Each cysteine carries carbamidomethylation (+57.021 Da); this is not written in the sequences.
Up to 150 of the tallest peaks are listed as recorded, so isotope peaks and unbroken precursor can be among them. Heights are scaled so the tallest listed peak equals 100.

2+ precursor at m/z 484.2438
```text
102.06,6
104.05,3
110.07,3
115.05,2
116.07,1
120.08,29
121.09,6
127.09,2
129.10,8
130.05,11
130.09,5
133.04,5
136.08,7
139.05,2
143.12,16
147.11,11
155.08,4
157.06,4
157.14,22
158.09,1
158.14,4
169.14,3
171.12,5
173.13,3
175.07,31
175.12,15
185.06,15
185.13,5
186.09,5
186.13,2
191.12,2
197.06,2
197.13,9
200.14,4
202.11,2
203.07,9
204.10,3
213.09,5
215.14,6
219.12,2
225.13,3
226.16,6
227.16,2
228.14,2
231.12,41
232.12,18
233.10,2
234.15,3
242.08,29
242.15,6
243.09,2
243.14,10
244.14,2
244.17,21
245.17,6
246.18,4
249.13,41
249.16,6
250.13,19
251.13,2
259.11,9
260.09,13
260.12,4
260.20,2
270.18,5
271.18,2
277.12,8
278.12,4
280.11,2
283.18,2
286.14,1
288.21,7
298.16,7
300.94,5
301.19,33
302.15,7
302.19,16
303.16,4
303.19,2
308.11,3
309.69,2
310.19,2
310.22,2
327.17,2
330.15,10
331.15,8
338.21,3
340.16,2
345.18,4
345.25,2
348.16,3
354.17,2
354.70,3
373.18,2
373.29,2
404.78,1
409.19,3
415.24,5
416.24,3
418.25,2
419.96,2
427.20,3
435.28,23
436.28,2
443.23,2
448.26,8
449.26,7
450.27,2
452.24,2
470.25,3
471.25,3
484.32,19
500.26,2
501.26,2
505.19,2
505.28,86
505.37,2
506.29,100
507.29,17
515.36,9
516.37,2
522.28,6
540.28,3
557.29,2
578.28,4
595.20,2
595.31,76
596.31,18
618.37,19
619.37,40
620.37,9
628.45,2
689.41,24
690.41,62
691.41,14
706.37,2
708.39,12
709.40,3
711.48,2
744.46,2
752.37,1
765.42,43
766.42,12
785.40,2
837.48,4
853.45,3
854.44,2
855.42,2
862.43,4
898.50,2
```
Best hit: DSGLCFLR
Est. probability: 99%
Mods: only the fixed ones | Elemental formula: C41H66N12O13S | Explained intensity: 28% | Bond coverage: 6 of 7 | Protein match: DNA repair protein RecO (recO, A0AAW8RA36) | Taxon: Carnobacterium divergens | Order taken from the database: D1-S2
Labelled peaks:
immonium F: 120.08
immonium F isotope: 121.09
immonium C(cam): 133.04
y1-NH3: 158.09
a2: 175.07
y1: 175.12
b2-H2O: 185.06
b2: 203.07
b3-H2O: 242.08
b3-H2O isotope: 243.09
b3: 260.09
y2-NH3: 271.18
y2: 288.21
y4 2+: 298.16
internal GLC: 331.15
a4: 345.18
y5 2+: 354.70
b4: 373.18
y3-NH3: 418.25
y3: 435.28
y3 isotope: 436.28
y4-NH3: 578.28
y4: 595.31
y4 isotope: 596.31
y5: 708.39
y5 isotope: 709.40
y6: 765.42
y6 isotope: 766.42
Likely interfering peptide: EFAIGFGPK (2+, m/z 483.27): y1 147.11, y2 244.17, b2 277.12, y3 301.19, b3 348.16, y4 448.26, y5 505.28, y6 618.37, y7 689.41

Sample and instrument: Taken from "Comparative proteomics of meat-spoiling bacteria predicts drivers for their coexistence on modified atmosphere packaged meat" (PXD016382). Sample details: material: bacterial cells; medium: meat simulation medium; time: exponential growth phase. The protease here was trypsin. The measurements used Q Exactive HF-X as the mass spectrometer and HCD for fragmentation.